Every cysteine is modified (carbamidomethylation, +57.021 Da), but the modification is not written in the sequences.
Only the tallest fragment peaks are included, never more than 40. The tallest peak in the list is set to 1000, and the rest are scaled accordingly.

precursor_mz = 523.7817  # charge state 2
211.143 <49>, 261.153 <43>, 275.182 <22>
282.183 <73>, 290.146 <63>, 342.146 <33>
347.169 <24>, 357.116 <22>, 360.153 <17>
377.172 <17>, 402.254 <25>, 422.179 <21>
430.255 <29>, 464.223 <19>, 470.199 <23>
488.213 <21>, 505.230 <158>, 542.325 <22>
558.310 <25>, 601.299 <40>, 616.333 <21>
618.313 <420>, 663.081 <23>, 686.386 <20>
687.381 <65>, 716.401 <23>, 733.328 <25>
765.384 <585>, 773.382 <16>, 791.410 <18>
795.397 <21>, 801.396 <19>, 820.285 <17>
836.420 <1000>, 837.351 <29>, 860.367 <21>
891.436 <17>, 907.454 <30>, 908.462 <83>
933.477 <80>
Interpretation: (+26.02)-IAAFLQSDR
Confidence: probable, 85%
Precursor mass error: -6.5 ppm; Matched intensity: 76%; Bonds covered: 7 of 8; Organism: Mus musculus; Residues whose order the peaks leave open: D8-R9
Interpreted peaks: y2 at 290.146; y3 at 377.172; y4 at 505.230; y5 at 618.313; y6 at 765.384; y7 at 836.420; y8 at 907.454; b2 at 211.143; b3 at 282.183; b5 at 542.325; y3-NH3 at 360.153; y4-NH3 at 488.213; y5-NH3 at 601.299

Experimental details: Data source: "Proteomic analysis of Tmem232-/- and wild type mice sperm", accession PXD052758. The biological source of the sample is Mus musculus. Conditions of this sample: material: sperm from caudal epididymis; time: 8 weeks old; multiplexed genotypes: Tmem232 knockout and wild type. Cleaved with trypsin. Acquisition instrument: timsTOF Pro. Where isotope peaks gave a fragment's charge, it was converted to its singly charged m/z.